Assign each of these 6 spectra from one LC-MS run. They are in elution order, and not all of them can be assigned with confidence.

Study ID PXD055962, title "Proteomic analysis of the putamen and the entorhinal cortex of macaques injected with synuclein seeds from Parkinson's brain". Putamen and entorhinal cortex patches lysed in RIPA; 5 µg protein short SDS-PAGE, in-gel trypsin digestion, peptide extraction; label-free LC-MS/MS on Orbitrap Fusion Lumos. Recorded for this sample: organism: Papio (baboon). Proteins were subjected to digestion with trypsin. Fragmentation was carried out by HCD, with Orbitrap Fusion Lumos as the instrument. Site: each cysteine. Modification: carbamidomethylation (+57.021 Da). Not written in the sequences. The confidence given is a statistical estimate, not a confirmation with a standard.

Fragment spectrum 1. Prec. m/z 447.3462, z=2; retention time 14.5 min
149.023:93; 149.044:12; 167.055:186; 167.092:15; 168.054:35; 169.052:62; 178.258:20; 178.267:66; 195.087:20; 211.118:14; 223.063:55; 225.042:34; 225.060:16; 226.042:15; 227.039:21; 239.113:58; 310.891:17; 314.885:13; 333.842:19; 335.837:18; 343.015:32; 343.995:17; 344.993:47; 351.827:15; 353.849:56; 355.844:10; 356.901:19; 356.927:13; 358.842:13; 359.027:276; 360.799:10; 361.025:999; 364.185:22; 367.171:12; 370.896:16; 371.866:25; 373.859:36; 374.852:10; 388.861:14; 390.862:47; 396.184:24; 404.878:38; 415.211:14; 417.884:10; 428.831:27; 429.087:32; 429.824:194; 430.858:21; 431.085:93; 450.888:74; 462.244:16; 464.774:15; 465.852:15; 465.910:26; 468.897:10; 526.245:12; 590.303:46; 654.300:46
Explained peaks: no assignments
Possible peptides: unknown

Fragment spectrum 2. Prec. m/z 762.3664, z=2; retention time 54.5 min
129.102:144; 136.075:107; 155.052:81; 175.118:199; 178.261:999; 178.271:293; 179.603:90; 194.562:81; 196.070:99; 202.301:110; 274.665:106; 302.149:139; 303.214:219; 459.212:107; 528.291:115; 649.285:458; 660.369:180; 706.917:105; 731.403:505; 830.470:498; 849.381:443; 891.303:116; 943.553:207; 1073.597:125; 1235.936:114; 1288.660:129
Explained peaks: no assignments
Possible peptides: none found

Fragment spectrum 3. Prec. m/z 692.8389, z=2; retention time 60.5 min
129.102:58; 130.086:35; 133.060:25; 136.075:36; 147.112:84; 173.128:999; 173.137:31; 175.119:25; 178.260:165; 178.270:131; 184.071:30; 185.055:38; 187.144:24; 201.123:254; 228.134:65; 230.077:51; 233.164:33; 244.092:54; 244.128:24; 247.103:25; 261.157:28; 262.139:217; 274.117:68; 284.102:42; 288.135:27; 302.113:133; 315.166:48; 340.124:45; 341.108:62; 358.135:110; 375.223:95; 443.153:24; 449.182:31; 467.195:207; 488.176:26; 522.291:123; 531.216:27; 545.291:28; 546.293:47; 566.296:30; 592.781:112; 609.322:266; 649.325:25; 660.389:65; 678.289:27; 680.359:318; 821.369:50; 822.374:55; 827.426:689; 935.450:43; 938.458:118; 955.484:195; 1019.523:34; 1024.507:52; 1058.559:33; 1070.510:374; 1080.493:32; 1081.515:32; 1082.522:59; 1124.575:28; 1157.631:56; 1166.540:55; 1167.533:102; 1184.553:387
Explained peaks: no assignments
Possible peptides: no reliable match

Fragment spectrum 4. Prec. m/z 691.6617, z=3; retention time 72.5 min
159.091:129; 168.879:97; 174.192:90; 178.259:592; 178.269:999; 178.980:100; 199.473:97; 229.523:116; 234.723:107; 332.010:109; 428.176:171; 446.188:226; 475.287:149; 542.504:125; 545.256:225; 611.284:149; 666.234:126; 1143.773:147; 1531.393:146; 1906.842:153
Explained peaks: no assignments
Possible peptides: no peptide assigned

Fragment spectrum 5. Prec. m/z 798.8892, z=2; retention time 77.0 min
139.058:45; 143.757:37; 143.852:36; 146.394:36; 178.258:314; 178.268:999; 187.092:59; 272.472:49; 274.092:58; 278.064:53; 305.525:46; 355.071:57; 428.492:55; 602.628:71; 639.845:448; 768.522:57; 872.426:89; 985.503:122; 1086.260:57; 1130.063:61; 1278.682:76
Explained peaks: no assignments
Possible peptides: unassigned

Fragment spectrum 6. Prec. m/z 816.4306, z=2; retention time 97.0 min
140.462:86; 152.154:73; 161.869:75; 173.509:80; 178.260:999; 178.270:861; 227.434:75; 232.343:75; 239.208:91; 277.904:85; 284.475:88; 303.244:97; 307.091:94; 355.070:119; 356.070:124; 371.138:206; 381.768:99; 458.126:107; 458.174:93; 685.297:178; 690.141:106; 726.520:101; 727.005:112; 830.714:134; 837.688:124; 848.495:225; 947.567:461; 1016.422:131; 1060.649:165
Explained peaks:
685.297	b7
848.495	y7
947.567	y8
Possible peptides:
#1 (pyro)-QGGNTLMVKVVM(ox)VTR - 0.40